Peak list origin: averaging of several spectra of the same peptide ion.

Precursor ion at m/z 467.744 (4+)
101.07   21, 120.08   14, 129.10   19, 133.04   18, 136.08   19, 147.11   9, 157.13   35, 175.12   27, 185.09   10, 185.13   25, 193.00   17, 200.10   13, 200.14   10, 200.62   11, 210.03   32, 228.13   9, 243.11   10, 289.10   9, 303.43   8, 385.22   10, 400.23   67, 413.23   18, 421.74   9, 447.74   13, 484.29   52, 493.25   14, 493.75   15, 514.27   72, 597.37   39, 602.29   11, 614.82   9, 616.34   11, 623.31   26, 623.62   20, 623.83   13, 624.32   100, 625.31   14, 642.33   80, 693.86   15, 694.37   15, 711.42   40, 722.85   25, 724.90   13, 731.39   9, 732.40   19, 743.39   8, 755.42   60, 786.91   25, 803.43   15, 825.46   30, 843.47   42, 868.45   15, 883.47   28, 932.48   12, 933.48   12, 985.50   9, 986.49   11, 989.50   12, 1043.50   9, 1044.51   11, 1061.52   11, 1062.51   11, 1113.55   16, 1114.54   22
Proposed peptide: DRIVLNNC[Carbamidomethyl]QLQNPQR
Confidence in the match: 99%
Modified residues: carbamidomethylation on C8 | Chemical formula: C76H130N28O25S | Share of listed intensity explained: 51% | Residues whose order the peaks leave open: D1-I3, P13-Q14
Fragment ions:
| m/z | ion |
|---|---|
| 101.07 | imm. Q |
| 133.04 | imm. C(cam) |
| 175.12 | y1 |
| 200.14 | LN-CO internal |
| 200.62 | y3++ |
| 228.13 | LN internal |
| 243.11 | QN internal |
| 289.10 | C[Carbamidomethyl]Q internal |
| 385.22 | b3 |
| 400.23 | y3 |
| 413.23 | b7++ |
| 484.29 | b4 |
| 493.25 | b8++ |
| 493.75 | b8++ M+1 |
| 514.27 | y4 |
| 597.37 | b5 |
| 625.31 | y5-NH3 |
| 642.33 | y5 |
| 711.42 | b6 |
| 755.42 | y6 |
| 825.46 | b7 |
| 868.45 | y14-NH3++ |
| 883.47 | y7 |
| 985.50 | b8 |
| 1043.50 | y8 |
| 1113.55 | b9 |
| 1114.54 | b9 M+1 |

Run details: The sample under study is from Escherichia coli. Fragmentation type: HCD.